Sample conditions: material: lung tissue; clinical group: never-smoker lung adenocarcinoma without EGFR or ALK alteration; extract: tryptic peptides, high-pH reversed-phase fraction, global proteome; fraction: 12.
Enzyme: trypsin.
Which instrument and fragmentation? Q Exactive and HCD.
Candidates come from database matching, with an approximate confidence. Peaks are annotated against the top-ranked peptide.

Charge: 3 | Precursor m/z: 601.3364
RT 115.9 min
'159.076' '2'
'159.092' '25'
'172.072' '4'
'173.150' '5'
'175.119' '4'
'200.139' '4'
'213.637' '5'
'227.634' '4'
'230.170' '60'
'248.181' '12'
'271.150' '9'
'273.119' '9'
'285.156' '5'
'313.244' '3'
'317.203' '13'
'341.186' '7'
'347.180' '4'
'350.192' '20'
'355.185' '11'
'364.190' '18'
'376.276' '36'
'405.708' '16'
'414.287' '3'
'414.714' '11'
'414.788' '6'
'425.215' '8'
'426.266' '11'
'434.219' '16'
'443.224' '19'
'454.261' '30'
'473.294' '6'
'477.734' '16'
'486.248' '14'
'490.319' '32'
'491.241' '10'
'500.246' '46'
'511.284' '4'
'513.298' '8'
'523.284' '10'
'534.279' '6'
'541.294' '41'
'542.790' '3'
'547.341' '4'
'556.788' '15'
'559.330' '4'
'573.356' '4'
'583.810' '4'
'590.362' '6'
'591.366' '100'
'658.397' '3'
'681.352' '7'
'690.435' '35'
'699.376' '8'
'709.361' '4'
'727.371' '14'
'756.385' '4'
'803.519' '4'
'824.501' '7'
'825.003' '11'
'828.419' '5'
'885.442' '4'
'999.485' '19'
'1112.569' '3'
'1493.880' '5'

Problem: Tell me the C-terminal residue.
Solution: Lysine, written K.

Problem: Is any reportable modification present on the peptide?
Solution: Yes, list a TMT 6/10/11-plex tag on the N-terminus and a TMT 6/10/11-plex tag on K12.

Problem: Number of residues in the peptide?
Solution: 12 residues long.

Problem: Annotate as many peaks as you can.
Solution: {"376.276": "y1", "490.319": "y2", "591.366": "y3", "690.435": "y4", "803.519": "y5", "317.203": "b1", "454.261": "b2", "227.634": "b2²⁺", "541.294": "b3", "271.150": "b3²⁺", "727.371": "b4", "364.190": "b4²⁺", "828.419": "b5", "414.714": "b5²⁺", "885.442": "b6", "443.224": "b6²⁺", "999.485": "b7", "500.246": "b7²⁺", "1112.569": "b8", "556.788": "b8²⁺", "473.294": "y2-NH3", "573.356": "y3-H2O", "523.284": "b3-H2O", "709.361": "b4-H2O", "355.185": "b4-H2O²⁺", "405.708": "b5-H2O²⁺", "434.219": "b6-H2O²⁺", "491.241": "b7-H2O²⁺", "426.266": "a2", "513.298": "a3", "699.376": "a4", "159.076": "int(TG)", "172.072": "int(GN)", "273.119": "int(TGN)", "285.156": "int(GNL)", "159.092": "imm(W)", "230.170": "cleaved tag"}

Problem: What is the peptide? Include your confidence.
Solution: [TMT6plex]-SHSWTGNLVTNK[TMT6plex] (0.99)

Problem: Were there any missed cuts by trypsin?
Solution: None were missed.